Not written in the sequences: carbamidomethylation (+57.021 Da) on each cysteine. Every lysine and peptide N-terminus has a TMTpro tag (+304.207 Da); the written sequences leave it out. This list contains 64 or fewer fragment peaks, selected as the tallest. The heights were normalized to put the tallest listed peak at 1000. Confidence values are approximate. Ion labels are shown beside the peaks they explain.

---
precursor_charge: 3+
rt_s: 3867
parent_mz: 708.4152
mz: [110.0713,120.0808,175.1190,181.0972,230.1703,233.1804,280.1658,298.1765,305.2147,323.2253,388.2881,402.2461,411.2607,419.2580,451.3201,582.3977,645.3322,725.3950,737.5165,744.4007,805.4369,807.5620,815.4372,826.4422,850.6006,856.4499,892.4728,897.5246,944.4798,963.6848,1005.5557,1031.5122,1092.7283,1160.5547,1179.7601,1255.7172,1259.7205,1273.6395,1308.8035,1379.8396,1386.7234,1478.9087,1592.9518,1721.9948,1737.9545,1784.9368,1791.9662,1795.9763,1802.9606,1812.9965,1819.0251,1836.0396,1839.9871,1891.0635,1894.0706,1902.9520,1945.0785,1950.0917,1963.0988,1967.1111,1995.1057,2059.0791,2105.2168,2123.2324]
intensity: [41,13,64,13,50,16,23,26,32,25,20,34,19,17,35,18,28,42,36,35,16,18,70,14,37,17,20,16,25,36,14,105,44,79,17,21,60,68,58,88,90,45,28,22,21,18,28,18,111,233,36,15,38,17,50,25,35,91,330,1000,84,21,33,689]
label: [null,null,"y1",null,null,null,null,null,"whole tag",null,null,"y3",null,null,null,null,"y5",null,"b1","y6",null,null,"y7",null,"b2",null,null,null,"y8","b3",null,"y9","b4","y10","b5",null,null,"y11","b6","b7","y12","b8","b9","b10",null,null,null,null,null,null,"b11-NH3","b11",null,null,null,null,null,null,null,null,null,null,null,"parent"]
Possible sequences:
- KLLESEAVNENLR: 0.99
Mods: only the fixed ones | Chemical formula: C80[13C]14H161N21[15N]4O29 | Theoretical neutral mass: 2122.2243 Da | Explained intensity: 40% | Bonds covered: 12 of 12 | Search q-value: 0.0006 | Measured neutral mass: 2122.224 Da | Specificity: one end was not made by the enzyme | Order not fixed by the main ion series: none

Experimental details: The biological source of the sample is Rattus norvegicus. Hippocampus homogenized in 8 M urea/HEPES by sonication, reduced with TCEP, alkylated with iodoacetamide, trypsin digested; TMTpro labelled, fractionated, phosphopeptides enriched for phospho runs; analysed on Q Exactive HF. Sample details: material: hippocampus; time: young adult (8 weeks old at start); tmt mix: ethanol gavage and water gavage rats; fraction: 5. Proteolysis was carried out with trypsin. What were the spectra measured on? Q Exactive HF.